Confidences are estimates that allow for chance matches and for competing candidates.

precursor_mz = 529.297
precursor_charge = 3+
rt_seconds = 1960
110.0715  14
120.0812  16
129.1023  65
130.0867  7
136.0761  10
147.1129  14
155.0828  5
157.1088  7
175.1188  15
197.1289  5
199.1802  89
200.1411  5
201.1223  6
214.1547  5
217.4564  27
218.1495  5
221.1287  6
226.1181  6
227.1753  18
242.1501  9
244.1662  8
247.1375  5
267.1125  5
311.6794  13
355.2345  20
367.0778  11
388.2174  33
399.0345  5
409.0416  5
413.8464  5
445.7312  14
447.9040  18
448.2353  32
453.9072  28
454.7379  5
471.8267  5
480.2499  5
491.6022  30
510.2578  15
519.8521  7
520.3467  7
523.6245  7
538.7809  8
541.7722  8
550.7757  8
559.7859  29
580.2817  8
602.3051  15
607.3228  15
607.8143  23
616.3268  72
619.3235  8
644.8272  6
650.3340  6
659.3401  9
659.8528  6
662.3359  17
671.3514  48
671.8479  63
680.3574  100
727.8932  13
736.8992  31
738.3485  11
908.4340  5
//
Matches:
#1 LLQLVEDRGSGRSR (99%)
Theoretical neutral mass: 1584.8696 Da
Explained intensity: 62%
Bonds covered: 8 of 13
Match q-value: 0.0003
Source protein: Probable ATP-dependent RNA helicase DDX5 (Ddx5, Q61656)
Organism: Mus musculus
Residues the ladder does not order: V5-E6, G9-S13
Annotation:
m/z 157.11: y(1)-H2O
m/z 175.12: y(1)
m/z 199.18: a(2)
m/z 214.15: internal LQ-CO
m/z 227.18: b(2)
m/z 242.15: internal LQ
m/z 355.23: b(3)
m/z 388.22: y(7)++
m/z 445.73: y(8)++
m/z 453.91: y(12)+++
m/z 491.60: y(13)+++
m/z 523.62: prec-NH3+++
m/z 550.78: y(10)-H2O++
m/z 559.79: y(10)++
m/z 602.31: y(6)-NH3
m/z 607.32: y(11)-H2O++
m/z 607.81: y(11)-NH3++
m/z 616.33: y(11)++
m/z 619.32: y(6)
m/z 671.35: y(12)-H2O++
m/z 671.85: y(12)-NH3++
m/z 680.36: y(12)++
m/z 727.89: y(13)-H2O++
m/z 736.90: y(13)++

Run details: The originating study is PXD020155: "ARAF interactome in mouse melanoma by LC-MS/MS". Sample organism: Mus musculus. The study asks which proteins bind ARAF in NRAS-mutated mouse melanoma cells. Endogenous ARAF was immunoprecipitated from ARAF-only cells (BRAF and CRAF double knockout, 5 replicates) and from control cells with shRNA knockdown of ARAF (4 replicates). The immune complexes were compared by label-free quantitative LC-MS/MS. Protein digestion was performed with trypsin. Precursors were fragmented using HCD; instrument: Q Exactive HF-X.